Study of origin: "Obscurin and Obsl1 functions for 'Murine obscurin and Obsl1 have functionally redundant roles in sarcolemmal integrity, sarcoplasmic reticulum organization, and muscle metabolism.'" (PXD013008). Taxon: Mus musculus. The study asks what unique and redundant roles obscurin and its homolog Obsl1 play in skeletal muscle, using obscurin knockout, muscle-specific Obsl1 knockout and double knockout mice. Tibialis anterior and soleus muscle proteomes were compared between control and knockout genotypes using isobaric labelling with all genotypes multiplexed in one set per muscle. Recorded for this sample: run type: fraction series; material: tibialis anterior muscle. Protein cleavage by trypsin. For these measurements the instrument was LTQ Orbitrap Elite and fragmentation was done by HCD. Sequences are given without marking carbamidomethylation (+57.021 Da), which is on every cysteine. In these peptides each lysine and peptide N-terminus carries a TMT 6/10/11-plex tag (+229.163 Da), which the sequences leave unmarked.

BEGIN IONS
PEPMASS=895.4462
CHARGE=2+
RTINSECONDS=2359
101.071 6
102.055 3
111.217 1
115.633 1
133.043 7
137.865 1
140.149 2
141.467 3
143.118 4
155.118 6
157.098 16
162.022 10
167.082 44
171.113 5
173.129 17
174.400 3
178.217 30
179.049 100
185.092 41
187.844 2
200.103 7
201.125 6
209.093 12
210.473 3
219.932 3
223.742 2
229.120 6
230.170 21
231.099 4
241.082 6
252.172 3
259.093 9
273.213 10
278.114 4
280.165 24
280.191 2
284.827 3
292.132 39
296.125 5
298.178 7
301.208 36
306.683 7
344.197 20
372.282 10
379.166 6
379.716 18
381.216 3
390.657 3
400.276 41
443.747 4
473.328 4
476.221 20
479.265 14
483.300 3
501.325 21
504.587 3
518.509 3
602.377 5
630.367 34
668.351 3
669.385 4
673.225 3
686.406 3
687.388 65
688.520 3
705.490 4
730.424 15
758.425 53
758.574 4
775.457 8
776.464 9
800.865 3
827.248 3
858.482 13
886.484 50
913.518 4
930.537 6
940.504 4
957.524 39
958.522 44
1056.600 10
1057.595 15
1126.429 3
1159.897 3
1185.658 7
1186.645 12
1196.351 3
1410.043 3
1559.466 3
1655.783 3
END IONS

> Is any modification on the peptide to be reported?
None.

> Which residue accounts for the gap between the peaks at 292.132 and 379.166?
With a residue mass of 87.032, serine (S) matches the gap of 87.034.

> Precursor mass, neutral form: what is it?
Multiplying (m/z − 1.00728) by 2 gives a neutral mass of 1788.878 Da.

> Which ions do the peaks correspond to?
| m/z | ion |
|---|---|
| 179.05 | y1+ +C |
| 292.13 | y2+ +I |
| 379.17 | y3+ +S |
| 476.22 | y4+ +P |
| 301.21 | b1+ +A |
| 400.28 | b2+ +V |
| 501.33 | b3+ +T |
| 630.37 | b4+ +E |
| 687.39 | b5+ +G |
| 758.43 | b6+ +A |
| 886.48 | b7+ +Q |
| 957.52 | b8+ +A |
| 669.39 | b5-H2O+ |
| 273.21 | a1+ |
| 372.28 | a2+ |
| 473.33 | a3+ |
| 143.12 | AV-CO internal |
| 157.10 | PS-CO internal |
| 167.08 | PS-H2O internal |
| 171.11 | AV internal |
| 173.13 | VT-CO internal |
| 185.09 | PS internal |
| 200.10 | AQ internal |
| 201.13 | VT internal |
| 229.12 | VE internal |
| 231.10 | TE internal |
| 241.08 | EE-H2O internal |
| 259.09 | EE internal |
| 280.17 | PSI-H2O internal |
| 298.18 | PSI internal |
| 101.07 | Q immonium |
| 102.06 | E immonium |
| 133.04 | C(cam) immonium |
| 230.17 | cleaved tag |
| 958.52 | b8+ M+1 |

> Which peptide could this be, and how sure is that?
AVTEGAQAVEEPSIC
Assignment confidence: 0.99

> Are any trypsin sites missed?
Zero.

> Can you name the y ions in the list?
y1, y2, y3 and y4.

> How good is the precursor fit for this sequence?
Calculation gives m/z 895.4456, hence an error of +0.7 ppm.